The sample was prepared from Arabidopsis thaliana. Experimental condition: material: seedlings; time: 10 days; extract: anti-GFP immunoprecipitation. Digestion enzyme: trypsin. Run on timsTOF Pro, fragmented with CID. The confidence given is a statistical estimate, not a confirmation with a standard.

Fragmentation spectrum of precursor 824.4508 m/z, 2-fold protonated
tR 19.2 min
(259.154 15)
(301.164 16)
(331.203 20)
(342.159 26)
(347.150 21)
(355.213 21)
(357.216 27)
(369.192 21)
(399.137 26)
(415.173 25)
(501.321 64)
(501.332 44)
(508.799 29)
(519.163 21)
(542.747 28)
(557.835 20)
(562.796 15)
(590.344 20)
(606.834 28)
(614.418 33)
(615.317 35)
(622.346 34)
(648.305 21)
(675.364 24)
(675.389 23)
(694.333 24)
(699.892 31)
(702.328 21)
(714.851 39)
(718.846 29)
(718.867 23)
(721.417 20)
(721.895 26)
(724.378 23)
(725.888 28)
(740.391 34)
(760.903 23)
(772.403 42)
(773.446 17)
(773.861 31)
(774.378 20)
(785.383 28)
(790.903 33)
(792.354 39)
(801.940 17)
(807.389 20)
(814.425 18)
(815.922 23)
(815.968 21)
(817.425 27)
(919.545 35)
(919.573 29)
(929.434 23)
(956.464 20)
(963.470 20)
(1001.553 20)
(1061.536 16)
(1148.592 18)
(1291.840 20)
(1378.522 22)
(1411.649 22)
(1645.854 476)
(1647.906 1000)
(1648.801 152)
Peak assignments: {"y4+": 501.321, "y8+": 919.545, "b4+": 357.216, "b9+": 963.470, "prec-NH3++": 815.922}
Best candidate: AVSVEENPHAIPTRK
Confidence in the match: very likely
Formula: C71H118N22O23; Calculated monoisotopic mass: 1646.8740 Da; Intensity explained: 5%; Bond coverage: 4 of 14; Precursor neutral mass: 1646.887 Da